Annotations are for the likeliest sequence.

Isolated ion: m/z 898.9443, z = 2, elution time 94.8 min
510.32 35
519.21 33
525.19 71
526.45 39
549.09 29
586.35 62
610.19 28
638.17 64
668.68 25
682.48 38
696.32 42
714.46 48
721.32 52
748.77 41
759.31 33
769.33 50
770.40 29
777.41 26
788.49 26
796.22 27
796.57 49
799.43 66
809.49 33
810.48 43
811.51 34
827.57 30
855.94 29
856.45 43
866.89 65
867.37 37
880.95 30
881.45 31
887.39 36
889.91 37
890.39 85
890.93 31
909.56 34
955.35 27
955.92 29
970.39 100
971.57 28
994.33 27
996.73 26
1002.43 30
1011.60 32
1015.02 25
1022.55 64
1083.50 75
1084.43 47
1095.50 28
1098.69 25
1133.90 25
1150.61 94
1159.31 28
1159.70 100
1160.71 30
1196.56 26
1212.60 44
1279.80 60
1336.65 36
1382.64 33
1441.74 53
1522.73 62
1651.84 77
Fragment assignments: 510.32 (y4) | 769.33 (y7) | 856.45 (y8) | 970.39 (y9) | 1083.50 (y10) | 1196.56 (y11) | 1382.64 (y13) | 714.46 (b7) | 827.57 (b8) | 809.49 (b8-H2O) | 889.91 (parent-H2O^2+) | 770.40 (y7 13C) | 971.57 (y9 13C) | 1084.43 (y10 13C)
Best match: SLITGELLNSSGDSFEK
P(correct): 0.99
Other possibilities: none
Elemental formula: C77H125N19O30; Matched intensity: 22%; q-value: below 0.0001; Protein match: ABC1 atypical kinase-like domain-containing protein (AB1Y20_017697, A0AB34JP55); Protein positions: 531-547; Taxon: Prymnesium parvum; Order not fixed by the main ion series: S1-T4, G5-E6, S11-D13, S14-K17

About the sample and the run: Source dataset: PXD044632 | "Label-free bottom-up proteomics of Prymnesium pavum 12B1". The sample was sourced from Prymnesium parvum. Sample details: strain: 12B1; material: lyophilized cell pellet; extract: tryptic peptides (urea/SDS lysate). Proteins were proteolysed with trypsin. Acquisition: CID on Orbitrap Fusion. Expect fragment mass errors of up to 0.5 m/z.